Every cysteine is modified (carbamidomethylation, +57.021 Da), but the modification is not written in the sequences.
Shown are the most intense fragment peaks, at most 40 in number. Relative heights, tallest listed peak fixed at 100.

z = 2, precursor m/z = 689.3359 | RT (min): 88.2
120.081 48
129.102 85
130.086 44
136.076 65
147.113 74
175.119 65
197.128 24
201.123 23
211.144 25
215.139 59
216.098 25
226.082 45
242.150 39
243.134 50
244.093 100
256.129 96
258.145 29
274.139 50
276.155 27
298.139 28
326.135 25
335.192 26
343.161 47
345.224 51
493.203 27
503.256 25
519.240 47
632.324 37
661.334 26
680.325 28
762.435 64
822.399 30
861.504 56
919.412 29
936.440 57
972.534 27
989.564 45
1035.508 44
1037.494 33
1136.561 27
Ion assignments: y1 (147.113) | y2 (276.155) | y4 (519.240) | y5 (632.324) | y6 (822.399) | y7 (936.440) | y8 (1035.508) | b2 (244.093) | b3 (343.161) | y1-H2O (129.102) | y1-NH3 (130.086) | y2-H2O (258.145) | y7-NH3 (919.412) | b2-H2O (226.082) | b3-NH3 (326.135) | a2 (216.098) | precursor-H2O 2+ (680.325)
Putative peptide: QDVVNW[Trp->Kynurenin]LNEEK, probability 90%
Monoisotopic mass: 1376.6572 Da | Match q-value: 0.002 | Taxon: Homo sapiens | Order taken from the database: Q1-D2, N8-E9

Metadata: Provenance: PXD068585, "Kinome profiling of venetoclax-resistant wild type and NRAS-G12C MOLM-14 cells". Sample organism: Homo sapiens. Recorded for this sample: strain: MOLM-14; material: cells; genotype: NRAS G12C; extract: multiplexed kinase inhibitor bead enrichment. Proteins were subjected to digestion with trypsin. How were the spectra acquired? On Q Exactive HF, using HCD.